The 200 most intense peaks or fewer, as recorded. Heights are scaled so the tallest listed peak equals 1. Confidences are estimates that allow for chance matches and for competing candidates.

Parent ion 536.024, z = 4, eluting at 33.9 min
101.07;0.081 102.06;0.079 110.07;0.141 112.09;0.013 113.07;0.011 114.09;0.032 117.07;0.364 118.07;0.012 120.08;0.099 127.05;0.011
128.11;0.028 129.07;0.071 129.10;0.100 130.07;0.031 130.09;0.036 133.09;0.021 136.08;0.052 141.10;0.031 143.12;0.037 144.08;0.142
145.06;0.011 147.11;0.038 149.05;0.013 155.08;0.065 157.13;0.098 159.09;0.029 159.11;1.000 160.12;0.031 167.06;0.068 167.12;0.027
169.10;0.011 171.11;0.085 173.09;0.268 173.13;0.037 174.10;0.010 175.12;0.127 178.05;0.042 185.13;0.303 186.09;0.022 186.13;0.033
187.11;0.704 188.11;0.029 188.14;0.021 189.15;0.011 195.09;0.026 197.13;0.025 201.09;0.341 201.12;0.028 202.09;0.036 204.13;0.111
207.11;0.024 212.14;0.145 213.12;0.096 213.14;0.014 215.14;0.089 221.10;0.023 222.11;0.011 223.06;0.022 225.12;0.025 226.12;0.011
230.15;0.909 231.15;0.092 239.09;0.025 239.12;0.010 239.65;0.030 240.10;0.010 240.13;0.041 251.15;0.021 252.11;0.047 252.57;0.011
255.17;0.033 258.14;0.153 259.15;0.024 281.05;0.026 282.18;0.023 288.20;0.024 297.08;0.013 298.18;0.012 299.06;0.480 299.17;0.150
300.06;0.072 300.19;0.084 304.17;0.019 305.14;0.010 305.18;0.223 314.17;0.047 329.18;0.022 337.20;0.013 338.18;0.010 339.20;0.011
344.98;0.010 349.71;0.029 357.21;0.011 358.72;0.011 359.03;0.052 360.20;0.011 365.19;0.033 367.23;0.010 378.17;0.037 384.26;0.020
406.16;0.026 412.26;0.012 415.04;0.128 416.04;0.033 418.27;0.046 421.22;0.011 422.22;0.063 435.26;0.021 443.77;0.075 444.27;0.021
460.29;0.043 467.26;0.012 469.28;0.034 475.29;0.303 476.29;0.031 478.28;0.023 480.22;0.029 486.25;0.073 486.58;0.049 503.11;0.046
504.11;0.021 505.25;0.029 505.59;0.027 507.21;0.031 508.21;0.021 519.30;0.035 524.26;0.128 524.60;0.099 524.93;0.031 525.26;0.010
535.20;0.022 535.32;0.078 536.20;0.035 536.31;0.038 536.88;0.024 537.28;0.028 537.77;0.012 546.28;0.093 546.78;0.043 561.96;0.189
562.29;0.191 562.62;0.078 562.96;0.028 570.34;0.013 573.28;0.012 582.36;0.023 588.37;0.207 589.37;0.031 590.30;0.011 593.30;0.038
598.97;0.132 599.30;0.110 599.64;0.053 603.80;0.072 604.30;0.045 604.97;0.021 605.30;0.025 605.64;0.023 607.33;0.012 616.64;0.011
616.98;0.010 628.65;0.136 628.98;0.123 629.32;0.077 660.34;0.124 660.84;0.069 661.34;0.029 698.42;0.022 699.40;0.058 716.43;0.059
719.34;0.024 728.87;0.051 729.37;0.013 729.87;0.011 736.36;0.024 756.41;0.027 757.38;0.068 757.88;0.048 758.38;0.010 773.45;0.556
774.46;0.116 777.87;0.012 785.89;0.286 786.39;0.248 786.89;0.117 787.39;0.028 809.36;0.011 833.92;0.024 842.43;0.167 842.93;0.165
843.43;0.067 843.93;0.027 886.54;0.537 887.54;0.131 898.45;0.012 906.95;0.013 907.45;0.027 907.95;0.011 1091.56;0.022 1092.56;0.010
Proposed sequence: [Carbamidomethyl]-SLAELGGHLDQQVEEFRR
Est. probability: 0.65
Measured neutral mass: 2140.067 Da
Peak identities: 101.07 [imm. Q], 102.06 [imm. E], 110.07 [imm. H], 112.09 [imm. R-NH3], 117.07 [a1], 118.07 [a1 M+1], 120.08 [imm. F], 145.06 [b1], 175.12 [y1], 230.15 [a2], 231.15 [a2 M+1], 239.65 [y3²⁺], 240.13 [b2-H2O], 252.11 [int. GGH], 258.14 [b2], 259.15 [b2 M+1], 304.17 [y4²⁺], 314.17 [int. LAE], 329.18 [b3], 365.19 [int. LGGH], 406.16 [int. EEF], 478.28 [y3], 486.25 [y11³⁺], 486.58 [y11³⁺ M+1], 505.25 [y12³⁺], 505.59 [y12³⁺ M+1], 524.26 [y13³⁺], 524.60 [y13³⁺ M+1], 524.93 [y13³⁺ M+2], 525.26 [y13³⁺ M+3], 537.77 [y8-NH3²⁺], 546.28 [y8²⁺], 546.78 [y8²⁺ M+1], 561.96 [y14³⁺], 562.29 [y14³⁺ M+1], 562.62 [y14³⁺ M+2], 562.96 [y14³⁺ M+3], 590.30 [y4-NH3], 603.80 [y9²⁺], 604.30 [y9²⁺ M+1], 604.97 [y15³⁺], 605.30 [y15³⁺ M+1], 605.64 [y15³⁺ M+2], 607.33 [y4], 628.65 [y16³⁺], 628.98 [y16³⁺ M+1], 629.32 [y16³⁺ M+2], 660.34 [y10²⁺], 660.84 [y10²⁺ M+1], 661.34 [y10²⁺ M+2], 719.34 [y5-NH3], 728.87 [y11²⁺], 729.37 [y11²⁺ M+1], 729.87 [y11²⁺ M+2], 757.38 [y12²⁺], 757.88 [y12²⁺ M+1], 758.38 [y12²⁺ M+2], 785.89 [y13²⁺], 786.39 [y13²⁺ M+1], 786.89 [y13²⁺ M+2], 787.39 [y13²⁺ M+3], 833.92 [y14-NH3²⁺], 842.43 [y14²⁺], 842.93 [y14²⁺ M+1], 843.43 [y14²⁺ M+2], 843.93 [y14²⁺ M+3], 906.95 [y15²⁺], 1091.56 [y8], 1092.56 [y8 M+1]

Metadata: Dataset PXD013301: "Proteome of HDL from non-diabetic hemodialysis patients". Organism: Homo sapiens. Conditions of this sample: material: HDL from plasma; clinical group: hemodialysis, non-diabetic. Proteins were digested with trypsin. Spectra were acquired on Q Exactive.